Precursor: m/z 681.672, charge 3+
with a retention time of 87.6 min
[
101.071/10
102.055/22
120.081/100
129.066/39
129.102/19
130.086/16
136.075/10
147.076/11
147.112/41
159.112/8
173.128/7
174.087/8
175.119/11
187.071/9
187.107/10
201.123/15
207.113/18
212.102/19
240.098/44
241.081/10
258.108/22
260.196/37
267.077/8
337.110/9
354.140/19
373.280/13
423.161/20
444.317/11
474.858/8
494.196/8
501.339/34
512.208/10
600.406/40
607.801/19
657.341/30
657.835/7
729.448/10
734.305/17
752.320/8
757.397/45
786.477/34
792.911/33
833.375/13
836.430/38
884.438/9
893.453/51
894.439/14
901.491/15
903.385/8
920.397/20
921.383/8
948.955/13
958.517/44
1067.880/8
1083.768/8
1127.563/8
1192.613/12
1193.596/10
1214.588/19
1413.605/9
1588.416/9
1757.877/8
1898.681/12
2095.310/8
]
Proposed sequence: unidentified

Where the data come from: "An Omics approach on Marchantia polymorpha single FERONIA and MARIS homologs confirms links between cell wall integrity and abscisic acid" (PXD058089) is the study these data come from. The sample originates from Marchantia polymorpha. Experimental condition: run type: fraction series; material: thallus with rhizoids; pooled conditions: Tak-1, Tak-2, Mpfer-1, Mpmri-1; extract: strong cation exchange fractionation; fraction: SCX fraction 5. Digestion protease: trypsin. The mass spectrometer used was Q Exactive Plus, with HCD as the fragmentation method.